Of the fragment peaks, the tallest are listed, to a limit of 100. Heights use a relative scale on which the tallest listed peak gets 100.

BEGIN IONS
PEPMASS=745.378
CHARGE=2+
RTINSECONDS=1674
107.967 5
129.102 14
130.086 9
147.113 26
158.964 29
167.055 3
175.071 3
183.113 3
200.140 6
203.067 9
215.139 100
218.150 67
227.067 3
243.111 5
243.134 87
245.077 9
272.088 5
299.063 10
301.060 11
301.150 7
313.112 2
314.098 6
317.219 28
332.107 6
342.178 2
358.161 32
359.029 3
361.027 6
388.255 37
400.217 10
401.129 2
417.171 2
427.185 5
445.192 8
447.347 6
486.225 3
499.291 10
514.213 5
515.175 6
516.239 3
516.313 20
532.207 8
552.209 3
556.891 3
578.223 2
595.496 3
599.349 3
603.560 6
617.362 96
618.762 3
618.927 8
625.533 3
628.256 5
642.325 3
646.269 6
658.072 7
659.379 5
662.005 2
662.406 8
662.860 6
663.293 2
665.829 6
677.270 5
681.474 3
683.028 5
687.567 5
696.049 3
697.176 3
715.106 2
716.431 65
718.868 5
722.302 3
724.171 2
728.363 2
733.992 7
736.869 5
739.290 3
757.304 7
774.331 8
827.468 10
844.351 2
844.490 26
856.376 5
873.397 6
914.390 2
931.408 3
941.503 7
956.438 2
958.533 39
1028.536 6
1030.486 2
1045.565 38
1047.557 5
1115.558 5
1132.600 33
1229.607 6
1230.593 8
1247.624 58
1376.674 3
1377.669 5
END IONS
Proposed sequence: LEDSSNQVTQAVAK
Confidence in the match: very high
PTMs: none | Molecular formula: C61H104N18O25 | Backbone bonds with an ion: 13 of 13 | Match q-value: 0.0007 | Source protein: Utrophin (UTRN, P46939) | Protein's organism: Homo sapiens | Order not shown by the fragments: none
Labelled peaks: y1-H2O (129.102), y1-NH3 (130.086), y1 (147.113), internal SS (175.071), y2-H2O (200.140), internal DS (203.067), a2 (215.139), y2 (218.150), internal ED-H2O (227.067), internal NQ (243.111), b2 (243.134), internal ED (245.077), internal TQA (301.150), internal EDS-H2O (314.098), y3 (317.219), internal EDS (332.107), internal NQV (342.178), b3 (358.161), y4 (388.255), internal VTQA (400.217), internal SSNQ (417.171), b4-H2O (427.185), b4 (445.192), y5-NH3 (499.291), b5-H2O (514.213), y5 (516.313), y6-H2O (599.349), y6 (617.362), b6-H2O (628.256), b6 (646.269), y7 (716.431), parent-NH3 2+ (736.869), b7-NH3 (757.304), b7 (774.331), y8-NH3 (827.468), y8 (844.490), b8-NH3 (856.376), b8 (873.397), y9-NH3 (941.503), b9-H2O (956.438), y9 (958.533), y10-NH3 (1028.536), y10 (1045.565), y11 (1132.600), y12-H2O (1229.607), y12-NH3 (1230.593), y12 (1247.624), y13 (1376.674), y13 isotope (1377.669)

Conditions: The analysed material came from Homo sapiens. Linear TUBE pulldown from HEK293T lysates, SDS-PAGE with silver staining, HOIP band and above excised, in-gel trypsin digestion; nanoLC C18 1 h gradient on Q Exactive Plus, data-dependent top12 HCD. Sample conditions: strain: HEK293T; material: cells; extract: GST-linear TUBE pulldown, in-gel tryptic digest. Digestion enzyme: trypsin. MS/MS fragmentation: HCD.